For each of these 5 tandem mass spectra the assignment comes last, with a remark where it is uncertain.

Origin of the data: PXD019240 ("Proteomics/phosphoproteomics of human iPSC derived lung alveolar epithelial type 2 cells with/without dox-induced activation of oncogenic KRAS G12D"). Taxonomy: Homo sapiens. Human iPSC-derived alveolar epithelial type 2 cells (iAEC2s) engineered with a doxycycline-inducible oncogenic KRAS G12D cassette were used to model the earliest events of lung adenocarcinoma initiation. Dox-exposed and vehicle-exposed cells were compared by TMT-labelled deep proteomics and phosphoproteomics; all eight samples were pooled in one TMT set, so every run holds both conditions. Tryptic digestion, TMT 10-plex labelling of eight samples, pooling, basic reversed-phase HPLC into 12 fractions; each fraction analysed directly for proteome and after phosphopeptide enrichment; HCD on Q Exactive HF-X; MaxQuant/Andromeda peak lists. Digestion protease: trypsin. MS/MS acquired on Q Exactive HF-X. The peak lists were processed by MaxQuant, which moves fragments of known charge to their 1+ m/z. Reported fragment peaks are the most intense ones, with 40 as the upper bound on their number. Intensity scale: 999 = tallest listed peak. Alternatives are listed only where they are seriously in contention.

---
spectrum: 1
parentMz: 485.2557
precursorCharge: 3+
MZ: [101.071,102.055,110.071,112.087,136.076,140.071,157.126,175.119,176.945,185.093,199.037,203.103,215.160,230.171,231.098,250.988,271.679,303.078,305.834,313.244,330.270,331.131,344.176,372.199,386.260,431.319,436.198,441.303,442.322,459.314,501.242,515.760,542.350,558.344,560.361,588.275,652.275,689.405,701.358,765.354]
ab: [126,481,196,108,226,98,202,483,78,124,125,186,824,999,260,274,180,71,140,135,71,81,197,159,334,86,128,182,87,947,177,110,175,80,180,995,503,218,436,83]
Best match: TK[TMT6plex]TEISEM[Oxidation]NR
Reliability: confident
Modifications: a TMT 6/10/11-plex tag on K2 and oxidation on M8 | Chemical formula: C56[13C]4H105N16[15N]O22S | Precursor neutral mass: 1452.745 Da
Annotated peaks: 175.119 -> y1, 436.198 -> y3, 652.275 -> y5, 765.354 -> y6, 459.314 -> b2, 560.361 -> b3, 689.405 -> b4, 372.199 -> y3-CH4SO, 501.242 -> y4-CH4SO, 588.275 -> y5-CH4SO, 701.358 -> y6-CH4SO, 441.303 -> b2-H2O, 542.350 -> b3-H2O, 271.679 -> b3-H2O++, 431.319 -> a2, 102.055 -> imm E, 112.087 -> imm R-NH3, 230.171 -> whole tag

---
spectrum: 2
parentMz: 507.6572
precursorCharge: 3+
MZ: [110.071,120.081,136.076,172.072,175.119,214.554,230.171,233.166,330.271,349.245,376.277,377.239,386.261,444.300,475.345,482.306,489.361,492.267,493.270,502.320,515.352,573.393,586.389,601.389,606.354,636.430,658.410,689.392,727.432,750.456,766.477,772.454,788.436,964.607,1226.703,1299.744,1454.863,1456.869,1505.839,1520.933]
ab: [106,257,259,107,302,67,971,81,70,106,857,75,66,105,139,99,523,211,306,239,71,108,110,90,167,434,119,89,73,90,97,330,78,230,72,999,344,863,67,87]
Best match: K[TMT6plex]SGVGNIFIK[TMT6plex]
Reliability: probable
Lower-ranked matches: [TMT6plex]-KSGVGNIFIK[TMT6plex], unlikely
Modifications: a TMT 6/10/11-plex tag on K1 and a TMT 6/10/11-plex tag on K10 | Chemical formula: C65[13C]8H123N15[15N]2O17 | Precursor neutral mass: 1519.950 Da
Annotated peaks, assuming the first: 376.277 -> y1, 489.361 -> y2, 636.430 -> y3, 502.320 -> b3, 601.389 -> b4, 658.410 -> b5, 772.454 -> b6, 330.271 -> a1, 573.393 -> a4, 120.081 -> imm F, 230.171 -> whole tag

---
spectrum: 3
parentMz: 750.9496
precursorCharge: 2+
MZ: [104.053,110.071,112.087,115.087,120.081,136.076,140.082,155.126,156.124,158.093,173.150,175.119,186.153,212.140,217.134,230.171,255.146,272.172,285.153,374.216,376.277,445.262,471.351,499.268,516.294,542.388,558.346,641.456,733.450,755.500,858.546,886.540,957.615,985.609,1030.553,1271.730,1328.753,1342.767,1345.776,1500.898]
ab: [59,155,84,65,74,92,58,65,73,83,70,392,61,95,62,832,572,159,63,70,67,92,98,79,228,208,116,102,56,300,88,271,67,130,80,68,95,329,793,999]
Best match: [TMT6plex]-KLAVNMVPFPR
Reliability: likely
Lower-ranked matches: K[TMT6plex]LAVNMVPFPR, unlikely
Precursor neutral mass: 1499.885 Da
Annotated peaks, assuming the first: 175.119 -> y1, 272.172 -> y2, 516.294 -> y4, 1030.553 -> y9, 471.351 -> b2, 542.388 -> b3, 641.456 -> b4, 755.500 -> b5, 886.540 -> b6, 985.609 -> b7, 158.093 -> y1-NH3, 255.146 -> y2-NH3, 499.268 -> y4-NH3, 858.546 -> a6, 957.615 -> a7, 1500.898 -> p, 104.053 -> imm M, 112.087 -> imm R-NH3, 120.081 -> imm F, 230.171 -> whole tag

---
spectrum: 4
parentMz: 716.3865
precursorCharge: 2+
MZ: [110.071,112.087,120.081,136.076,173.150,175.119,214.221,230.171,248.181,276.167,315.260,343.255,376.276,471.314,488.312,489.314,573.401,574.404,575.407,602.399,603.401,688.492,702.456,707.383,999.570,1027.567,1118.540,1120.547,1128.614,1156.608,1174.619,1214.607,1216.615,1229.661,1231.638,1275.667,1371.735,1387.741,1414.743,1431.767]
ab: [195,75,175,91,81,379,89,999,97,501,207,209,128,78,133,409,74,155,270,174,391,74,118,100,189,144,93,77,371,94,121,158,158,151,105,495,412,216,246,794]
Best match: [TMT6plex]-ISGLIYEETR plus a sodium ion in place of a proton (+21.982 Da), site not determined
Reliability: possible
Precursor neutral mass: 1430.758 Da
Annotated peaks: 175.119 -> y1, 276.167 -> y2, 343.255 -> b1, 1027.567 -> b7, 1156.608 -> b8, 315.260 -> a1, 999.570 -> a7, 1128.614 -> a8, 707.383 -> p-H2O++, 1431.767 -> p, 112.087 -> imm R-NH3, 136.076 -> imm Y, 230.171 -> whole tag

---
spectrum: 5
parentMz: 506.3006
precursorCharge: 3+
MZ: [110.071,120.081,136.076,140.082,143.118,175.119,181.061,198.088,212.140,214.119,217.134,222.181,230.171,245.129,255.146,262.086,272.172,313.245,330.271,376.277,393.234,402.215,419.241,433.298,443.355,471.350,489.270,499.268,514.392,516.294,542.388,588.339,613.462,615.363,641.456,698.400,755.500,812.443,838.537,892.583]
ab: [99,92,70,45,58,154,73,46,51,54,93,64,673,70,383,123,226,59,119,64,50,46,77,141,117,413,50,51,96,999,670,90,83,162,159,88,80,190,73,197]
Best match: K[TMT6plex]LAVNM[Oxidation]VPFPR
Reliability: probable
Modifications: a TMT 6/10/11-plex tag on K1 and oxidation on M6 | Chemical formula: C67[13C]4H118N17[15N]O16S | Precursor neutral mass: 1515.880 Da
Annotated peaks: 175.119 -> y1, 272.172 -> y2, 419.241 -> y3, 516.294 -> y4, 615.363 -> y5, 471.350 -> b2, 542.388 -> b3, 641.456 -> b4, 755.500 -> b5, 255.146 -> y2-NH3, 402.215 -> y3-NH3, 499.268 -> y4-NH3, 698.400 -> y6-CH4SO, 812.443 -> y7-CH4SO, 838.537 -> b6-CH4SO, 330.271 -> a1, 443.355 -> a2, 514.392 -> a3, 613.462 -> a4, 214.119 -> int. VN, 217.134 -> int. PF-CO, 245.129 -> int. PF, 262.086 -> int. NM[Oxidation], 120.081 -> imm F, 230.171 -> whole tag